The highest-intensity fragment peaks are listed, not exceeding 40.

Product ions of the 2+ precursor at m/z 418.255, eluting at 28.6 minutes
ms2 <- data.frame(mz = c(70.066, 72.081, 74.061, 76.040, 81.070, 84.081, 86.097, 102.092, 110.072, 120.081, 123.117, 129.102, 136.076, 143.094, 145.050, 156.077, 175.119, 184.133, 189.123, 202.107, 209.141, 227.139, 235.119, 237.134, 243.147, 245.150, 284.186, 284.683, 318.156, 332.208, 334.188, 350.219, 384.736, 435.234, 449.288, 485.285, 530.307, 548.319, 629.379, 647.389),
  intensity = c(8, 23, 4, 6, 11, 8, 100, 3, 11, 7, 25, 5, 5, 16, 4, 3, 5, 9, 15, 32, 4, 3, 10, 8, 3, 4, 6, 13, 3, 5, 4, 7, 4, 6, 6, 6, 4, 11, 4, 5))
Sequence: TPHVLVLG [0.98]
Mods: none; Formula: C39H66N10O10; Matched intensity: 57%; Bond coverage: 4 of 7; Source protein: Multifunctional protein CAD (CAD, P27708); Protein's organism: Homo sapiens; Cleavage: one end was not made by the enzyme; Residues whose order the peaks leave open: T1-V4
Peaks accounted for:
* 76.040 = y(1)
* 189.123 = y(2)
* 435.234 = b(4)
* 548.319 = b(5)
* 647.389 = b(6)
* 318.156 = b(3)-18
* 530.307 = b(5)-18
* 629.379 = b(6)-18
* 74.061 = a(1)
* 209.141 = internal-HV-28
* 235.119 = internal-PH
* 237.134 = internal-HV
* 334.188 = internal-PHV
* 350.219 = internal-HVL
* 449.288 = internal-HVLV
* 70.066 = immonium P
* 72.081 = immonium V
* 86.097 = immonium L/I
* 110.072 = immonium H

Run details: The specimen is from Homo sapiens. Conditions of this sample: strain: HEK293T; material: cell lysate; genotype: overexpression of Flag-tagged CAD; treatment: HSV-1 infection. Digestion was done with trypsin. Fragmentation was carried out by HCD, with Q Exactive as the instrument.